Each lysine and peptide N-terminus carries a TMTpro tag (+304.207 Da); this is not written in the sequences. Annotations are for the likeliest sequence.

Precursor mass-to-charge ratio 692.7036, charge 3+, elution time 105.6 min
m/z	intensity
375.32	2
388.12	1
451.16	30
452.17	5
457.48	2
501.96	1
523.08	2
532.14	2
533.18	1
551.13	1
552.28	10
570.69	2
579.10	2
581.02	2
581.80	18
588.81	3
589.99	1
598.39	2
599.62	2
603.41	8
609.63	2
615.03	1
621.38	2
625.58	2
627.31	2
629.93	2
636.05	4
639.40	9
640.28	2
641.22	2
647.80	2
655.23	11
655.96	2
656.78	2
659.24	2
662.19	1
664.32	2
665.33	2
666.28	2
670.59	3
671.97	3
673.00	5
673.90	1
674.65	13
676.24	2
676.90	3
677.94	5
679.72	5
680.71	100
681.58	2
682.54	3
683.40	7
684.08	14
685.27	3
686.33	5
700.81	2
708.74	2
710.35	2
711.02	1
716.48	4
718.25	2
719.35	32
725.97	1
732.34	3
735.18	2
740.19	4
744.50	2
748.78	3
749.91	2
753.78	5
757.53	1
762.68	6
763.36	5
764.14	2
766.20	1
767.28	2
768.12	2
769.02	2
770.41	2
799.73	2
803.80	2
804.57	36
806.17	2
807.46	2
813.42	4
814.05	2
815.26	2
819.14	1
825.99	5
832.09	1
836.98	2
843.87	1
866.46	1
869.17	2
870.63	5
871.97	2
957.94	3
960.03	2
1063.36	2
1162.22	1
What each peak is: {"y1": 451.16, "y1 13C": 452.17, "y2": 552.28, "b7^2": 581.80, "y3": 639.40, "y3 13C": 640.28, "b8^2": 655.23, "b9-H2O^2": 674.65, "b9^2": 684.08, "b10^2": 719.35, "b12-H2O^2": 804.57, "b12^2": 813.42}
Leading candidate: TYTFDMVFGASTK (highly likely)
PTMs: only the fixed ones
Molecular formula: C83[13C]14H148N16[15N]4O27S
Calculated monoisotopic mass: 2075.0895 Da
From protein: Kinesin-like protein KIF11 (KIF11, P52732)
Neutral mass: 2075.089 Da
Order taken from the database: T1-V7

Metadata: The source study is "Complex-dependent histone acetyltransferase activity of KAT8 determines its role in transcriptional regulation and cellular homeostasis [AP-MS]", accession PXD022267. Taxon: Homo sapiens. Recorded for this sample: strain: THP-1; material: cells, anti-FLAG immunoprecipitate; treatment: anti-FLAG pull-down; mixed bait: parental, FLAG-KANSL2, FLAG-KANSL3, FLAG-KAT8. Proteins were cut into peptides with trypsin. Fragmentation was carried out by CID, with Orbitrap Fusion Lumos as the instrument. Fragments were measured at unit resolution, so match them within 0.5 m/z.